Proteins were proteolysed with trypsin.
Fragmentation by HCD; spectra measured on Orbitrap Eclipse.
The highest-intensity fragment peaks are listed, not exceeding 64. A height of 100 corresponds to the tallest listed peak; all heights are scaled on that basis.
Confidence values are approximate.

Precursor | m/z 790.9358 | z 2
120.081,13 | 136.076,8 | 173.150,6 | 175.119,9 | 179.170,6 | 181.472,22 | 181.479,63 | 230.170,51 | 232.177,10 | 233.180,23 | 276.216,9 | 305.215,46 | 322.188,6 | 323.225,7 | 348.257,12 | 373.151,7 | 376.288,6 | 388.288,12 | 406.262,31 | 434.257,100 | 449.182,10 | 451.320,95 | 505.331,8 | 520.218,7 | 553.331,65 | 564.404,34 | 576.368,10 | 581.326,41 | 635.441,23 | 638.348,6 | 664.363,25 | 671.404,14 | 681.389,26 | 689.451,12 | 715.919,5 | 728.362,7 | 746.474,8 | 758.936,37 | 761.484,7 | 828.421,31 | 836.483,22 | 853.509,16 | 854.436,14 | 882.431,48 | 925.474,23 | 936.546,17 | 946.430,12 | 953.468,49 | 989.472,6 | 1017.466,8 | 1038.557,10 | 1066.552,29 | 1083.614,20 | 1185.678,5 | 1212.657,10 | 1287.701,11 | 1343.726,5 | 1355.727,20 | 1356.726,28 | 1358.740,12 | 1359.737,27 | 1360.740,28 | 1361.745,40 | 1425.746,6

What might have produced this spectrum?
1. (tmtpro)-EFM(ox)W(diox)ALK(tmtpro) [0.90]

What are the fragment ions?
451.32: y1
564.40: y2
635.44: y3
853.51: y4
434.26: b1
581.33: b2
728.36: b3
946.43: b4
1017.47: b5
836.48: y4-NH3
936.55: y5-CH4SO
1083.61: y6-CH4SO
664.36: b3-CH4SO
882.43: b4-CH4SO
953.47: b5-CH4SO
1066.55: b6-CH4SO
406.26: a1
553.33: a2
989.47: a5
758.94: p-CH4SO 2+
120.08: immonium F
305.22: cleaved tag

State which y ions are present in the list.
y1, y2, y3 and y4.

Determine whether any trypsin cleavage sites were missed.
None.

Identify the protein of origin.
Myotrophin (MTPN, P58546, Homo sapiens), residues 5 to 11 (other genes whose proteins hold it: 1).

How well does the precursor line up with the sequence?
Referenced to the computed m/z of 790.9355, the error is +0.3 ppm.